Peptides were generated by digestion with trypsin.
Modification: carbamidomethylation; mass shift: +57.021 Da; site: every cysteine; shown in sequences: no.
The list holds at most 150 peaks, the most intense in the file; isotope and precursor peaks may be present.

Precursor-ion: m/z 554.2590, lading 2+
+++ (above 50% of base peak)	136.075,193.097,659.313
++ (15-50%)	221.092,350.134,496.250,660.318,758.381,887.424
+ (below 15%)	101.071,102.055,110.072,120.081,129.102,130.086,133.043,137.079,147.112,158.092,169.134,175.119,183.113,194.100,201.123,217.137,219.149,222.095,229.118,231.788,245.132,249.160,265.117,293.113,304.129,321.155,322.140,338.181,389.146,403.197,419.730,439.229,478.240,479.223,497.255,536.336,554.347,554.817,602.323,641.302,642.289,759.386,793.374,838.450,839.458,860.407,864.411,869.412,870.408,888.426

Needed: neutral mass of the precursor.
1106.503 Da. Working: subtract the proton mass 1.00728 from the m/z, then multiply by 2.

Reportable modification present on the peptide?
No, none to report.

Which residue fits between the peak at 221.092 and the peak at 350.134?
It works out to 129.042, which fits glutamate (E) (residue mass 129.043).

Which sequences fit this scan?
GYEVYGTYR (near certain, 99%)

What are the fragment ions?
175.119 y1
338.181 y2
439.229 y3
496.250 y4
659.313 y5
758.381 y6
887.424 y7
221.092 b2
350.134 b3
158.092 y1-NH3
321.155 y2-NH3
478.240 y4-H2O
479.223 y4-NH3
641.302 y5-H2O
642.289 y5-NH3
869.412 y7-H2O
193.097 a2
322.140 a3
201.123 internal EV-CO
229.118 internal EV
265.117 internal TY
293.113 internal YE
102.055 imm E
136.075 imm Y
137.079 imm Y iso1
194.100 a2 iso1
222.095 b2 iso1
497.255 y4 iso1
660.318 y5 iso1
759.386 y6 iso1
870.408 y7-H2O iso1
888.426 y7 iso1

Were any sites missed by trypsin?
It has none.

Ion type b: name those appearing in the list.
b2 and b3.

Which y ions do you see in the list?
y1, y2, y3, y4, y5, y6 and y7.